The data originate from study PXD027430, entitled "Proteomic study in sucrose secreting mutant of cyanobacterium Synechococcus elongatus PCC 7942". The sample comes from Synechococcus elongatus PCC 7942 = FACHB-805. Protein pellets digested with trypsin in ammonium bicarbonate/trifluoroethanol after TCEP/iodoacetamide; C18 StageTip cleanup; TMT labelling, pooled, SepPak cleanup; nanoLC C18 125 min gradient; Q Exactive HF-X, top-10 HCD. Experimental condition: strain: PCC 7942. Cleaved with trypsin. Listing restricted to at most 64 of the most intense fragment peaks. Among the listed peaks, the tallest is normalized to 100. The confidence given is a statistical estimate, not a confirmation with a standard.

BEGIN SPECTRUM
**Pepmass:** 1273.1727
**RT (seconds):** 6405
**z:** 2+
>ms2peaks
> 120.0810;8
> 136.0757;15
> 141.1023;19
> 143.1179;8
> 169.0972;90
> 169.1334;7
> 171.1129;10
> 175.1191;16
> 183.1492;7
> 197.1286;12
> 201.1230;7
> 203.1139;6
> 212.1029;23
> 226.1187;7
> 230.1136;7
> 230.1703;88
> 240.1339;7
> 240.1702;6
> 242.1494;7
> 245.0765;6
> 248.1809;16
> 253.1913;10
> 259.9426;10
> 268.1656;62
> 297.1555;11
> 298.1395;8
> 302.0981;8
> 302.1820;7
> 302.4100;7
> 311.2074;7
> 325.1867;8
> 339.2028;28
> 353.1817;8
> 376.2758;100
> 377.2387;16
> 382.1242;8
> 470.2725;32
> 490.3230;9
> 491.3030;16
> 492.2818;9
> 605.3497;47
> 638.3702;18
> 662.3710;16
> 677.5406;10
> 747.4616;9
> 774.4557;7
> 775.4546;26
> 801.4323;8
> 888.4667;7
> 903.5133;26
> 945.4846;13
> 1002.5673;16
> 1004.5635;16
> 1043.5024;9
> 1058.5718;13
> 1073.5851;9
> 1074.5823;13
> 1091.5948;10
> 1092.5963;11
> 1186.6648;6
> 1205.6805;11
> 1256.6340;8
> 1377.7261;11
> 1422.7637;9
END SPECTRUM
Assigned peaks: b(1) 377.24, b(2) 490.32, b(3) 605.35, b(4) 662.37, b(5) 775.45, b(6) 903.51, b(7) 1004.56, b(8) 1091.59, b(8)-H2O 1073.59, b(9)-H2O 1186.66, a(5) 747.46, imm F 120.08, tag ion 230.17, b(8) M+1 1092.60
ID: (tmt)-FLDGIQTSLGNGDEVSIVPAVAGG
Match confidence: fairly high, 90%
Theoretical neutral mass: 2544.3274 Da | Mass error: +1.3 ppm | Intensity explained: 28% | Backbone bonds with an ion: 8 of 23 | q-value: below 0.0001 | Protein match: Uncharacterized protein (Synpcc7942_1781, Q31MA8) | Species: Synechococcus elongatus | Residues the ladder does not order: L9-G24